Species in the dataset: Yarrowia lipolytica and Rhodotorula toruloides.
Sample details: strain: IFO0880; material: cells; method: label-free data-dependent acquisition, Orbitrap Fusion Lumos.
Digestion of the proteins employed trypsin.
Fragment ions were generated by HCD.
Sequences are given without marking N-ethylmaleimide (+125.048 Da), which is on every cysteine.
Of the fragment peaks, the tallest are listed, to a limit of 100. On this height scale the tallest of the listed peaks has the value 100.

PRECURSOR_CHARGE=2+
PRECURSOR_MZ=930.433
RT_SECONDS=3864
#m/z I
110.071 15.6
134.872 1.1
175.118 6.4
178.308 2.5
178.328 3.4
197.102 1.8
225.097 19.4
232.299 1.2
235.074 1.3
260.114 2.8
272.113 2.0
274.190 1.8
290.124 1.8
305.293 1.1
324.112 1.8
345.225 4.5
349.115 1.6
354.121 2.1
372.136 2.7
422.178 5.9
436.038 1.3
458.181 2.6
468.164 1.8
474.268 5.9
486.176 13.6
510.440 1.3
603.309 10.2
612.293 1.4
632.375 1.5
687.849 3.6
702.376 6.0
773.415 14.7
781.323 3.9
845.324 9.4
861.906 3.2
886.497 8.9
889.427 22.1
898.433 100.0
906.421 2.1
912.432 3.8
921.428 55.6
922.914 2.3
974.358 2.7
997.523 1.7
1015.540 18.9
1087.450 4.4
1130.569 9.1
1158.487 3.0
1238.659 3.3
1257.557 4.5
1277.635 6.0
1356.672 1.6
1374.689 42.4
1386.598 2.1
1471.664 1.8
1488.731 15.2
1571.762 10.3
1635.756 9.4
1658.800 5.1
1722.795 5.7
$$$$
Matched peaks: 175.118: y1+, 274.190: y2+, 345.225: y3+, 474.268: y4+, 603.309: y5+, 702.376: y6+, 773.415: y7+, 886.497: y8+, 1015.540: y9+, 1130.569: y10+, 1277.635: y11+, 1374.689: y12+, 687.849: y12++, 1488.731: y13+, 1635.756: y14+, 1722.795: y15+, 861.906: y15++, 225.097: b2+, 372.136: b3+, 486.176: b4+, 845.324: b7+, 974.358: b8+, 1087.450: b9+, 1158.487: b10+, 1257.557: b11+, 1386.598: b12+, 997.523: y9-H2O+, 1356.672: y12-H2O+, 1571.762: y14-CH4SO+, 1658.800: y15-CH4SO+, 354.121: b3-H2O+, 422.178: b4-CH4SO+, 468.164: b4-H2O+, 781.323: b7-CH4SO+, 197.102: a2+, 458.181: a4+, 898.433: p-CH4SO++, 921.428: p-H2O++, 235.074: SM[Oxidation] internal, 349.115: SM[Oxidation]N internal, 110.071: imm H
Putative IDs:
* HSM[Oxidation]NPFDEIAVEEAVR (confidence 0.99)
Molecular formula: C79H122N22O28S | Calculated mass: 1858.8520 Da | Backbone bonds with an ion: 15 of 15 | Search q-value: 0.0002 | Neutral mass: 1858.851 Da